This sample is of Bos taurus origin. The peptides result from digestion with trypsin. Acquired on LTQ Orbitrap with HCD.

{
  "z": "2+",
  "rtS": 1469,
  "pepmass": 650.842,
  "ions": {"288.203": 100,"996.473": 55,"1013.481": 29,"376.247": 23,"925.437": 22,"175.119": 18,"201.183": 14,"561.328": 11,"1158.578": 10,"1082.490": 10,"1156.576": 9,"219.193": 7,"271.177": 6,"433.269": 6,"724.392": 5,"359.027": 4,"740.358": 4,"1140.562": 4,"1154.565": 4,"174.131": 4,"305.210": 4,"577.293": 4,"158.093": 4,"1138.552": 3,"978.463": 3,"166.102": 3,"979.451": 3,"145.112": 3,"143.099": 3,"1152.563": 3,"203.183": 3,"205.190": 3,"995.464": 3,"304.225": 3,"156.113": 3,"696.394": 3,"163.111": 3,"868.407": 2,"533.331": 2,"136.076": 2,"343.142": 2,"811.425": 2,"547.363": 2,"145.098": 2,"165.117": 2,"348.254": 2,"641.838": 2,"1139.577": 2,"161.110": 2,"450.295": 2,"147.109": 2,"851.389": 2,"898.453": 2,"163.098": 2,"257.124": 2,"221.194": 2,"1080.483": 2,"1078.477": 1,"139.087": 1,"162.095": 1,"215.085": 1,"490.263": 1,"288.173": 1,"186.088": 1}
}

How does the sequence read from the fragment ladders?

At charge 2+, a precursor m/z of 650.842 gives a neutral mass of 1299.669 Da.

y ladder, starting at 19.018 for water plus a proton, read from the C-terminus:
y1 175.119: +156.101 = R
y2 288.203: +113.084 = L/I
y4 490.263: +202.060 = a mass that would fit A + M, or C + V, or D + S
y5 577.293: +87.030 = S
y6 740.358: +163.065 = Y
y7 868.407: +128.049 = Q
y8 925.437: +57.030 = G
Gap from the last y ion to MH+: 375.24 = A with the terminal +304.21

b series read N-terminus first; origin at a proton (1.007):
b1 376.247: +375.240 = A with the terminal +304.21
b2 433.269: +57.022 = G
b3 561.328: +128.059 = Q
b4 724.392: +163.064 = Y
b5 811.425: +87.033 = S
b6 898.453: +87.028 = S
b7 1013.481: +115.028 = D
The gap from the last b ion to the whole peptide (MH+, less water) is 269.19, which corresponds to a mass that would fit L/I + R

The sequence assigned to this spectrum is [iTRAQ8plex]-AGQYSSDLR, and its computed mass is 1299.673 Da. The mass differences alone cannot distinguish L from I.

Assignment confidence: 0.99
Marked peaks: 175.119 = y1, 288.203 = y2, 490.263 = y4, 577.293 = y5, 740.358 = y6, 868.407 = y7, 925.437 = y8, 376.247 = b1, 433.269 = b2, 561.328 = b3, 724.392 = b4, 811.425 = b5, 898.453 = b6, 1013.481 = b7, 158.093 = y1-NH3, 271.177 = y2-NH3, 851.389 = y7-NH3, 995.464 = b7-H2O, 348.254 = a1, 533.331 = a3, 696.394 = a4, 641.838 = p-H2O^2, 186.088 = internal GQ, 136.076 = Y immonium, 305.210 = whole tag